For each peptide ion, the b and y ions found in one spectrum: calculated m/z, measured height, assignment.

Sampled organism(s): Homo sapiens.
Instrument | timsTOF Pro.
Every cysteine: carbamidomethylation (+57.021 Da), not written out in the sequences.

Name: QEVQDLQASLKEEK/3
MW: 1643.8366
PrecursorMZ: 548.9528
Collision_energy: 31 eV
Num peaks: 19
276.155 428 y2
357.177 400 b3
466.756 330 y8++
485.235 280 b4
523.298 486 y9++
533.293 400 y4
580.812 369 y10++
600.262 482 b5
644.841 424 y11++
646.377 260 y5
694.375 501 y12++
713.346 467 b6
733.409 435 y6
749.873 404 b13++
758.896 311 y13++
804.446 999 y7
932.505 323 y8
1045.589 245 y9
1160.616 202 y10

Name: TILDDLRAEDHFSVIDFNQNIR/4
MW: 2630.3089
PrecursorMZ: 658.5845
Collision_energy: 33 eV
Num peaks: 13
530.305 810 y4
558.277 770 b5
640.318 830 b11++
644.347 999 y5
745.381 493 y12++
757.368 742 b13++
791.416 985 y6
906.443 371 y7
920.957 398 b16++
1019.527 290 y8
1027.542 169 b9
1118.595 344 y9
1205.627 385 y10

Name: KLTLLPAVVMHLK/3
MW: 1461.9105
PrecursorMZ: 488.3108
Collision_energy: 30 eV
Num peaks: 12
397.256 247 y3
447.765 833 y8++
456.318 609 b4
528.296 999 y4
569.402 511 b5
611.373 350 y11++
627.365 729 y5
666.455 465 b6
726.433 327 y6
737.492 316 b7
797.470 379 y7
894.523 545 y8

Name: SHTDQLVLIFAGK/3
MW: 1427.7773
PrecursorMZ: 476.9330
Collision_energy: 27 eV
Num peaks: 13
204.134 571 y2
275.171 379 y3
326.146 845 b3
422.240 318 y4
441.173 181 b4
535.324 587 y5
569.231 999 b5
613.332 351 b11++
648.408 758 y6
682.315 697 b6
747.476 527 y7
781.384 302 b7
894.468 49 b8

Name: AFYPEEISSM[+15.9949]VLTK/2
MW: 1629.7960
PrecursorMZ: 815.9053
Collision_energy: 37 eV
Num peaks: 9
382.176 999 b3
479.229 339 b4
608.271 245 b5
737.314 398 b6
781.412 999 y7
894.496 542 y8
1023.539 999 y9
1152.582 491 y10
1249.634 483 y11

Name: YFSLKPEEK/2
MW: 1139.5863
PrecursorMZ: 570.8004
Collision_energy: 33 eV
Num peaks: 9
311.139 569 b2
398.171 589 b3
405.198 615 y3
502.251 423 y4
630.346 443 y5
743.430 576 y6
830.462 999 y7
865.445 370 b7
977.530 397 y8

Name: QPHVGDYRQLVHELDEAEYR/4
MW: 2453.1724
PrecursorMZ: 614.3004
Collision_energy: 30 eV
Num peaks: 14
334.156 412 y5++
338.182 112 y2
363.178 999 b3
462.246 300 b4
467.225 341 y3
538.262 337 y4
630.796 329 y10++
667.305 166 y5
751.368 516 y12++
780.389 216 b13++
782.332 229 y6
797.358 341 b7
895.416 37 y7
1024.458 166 y8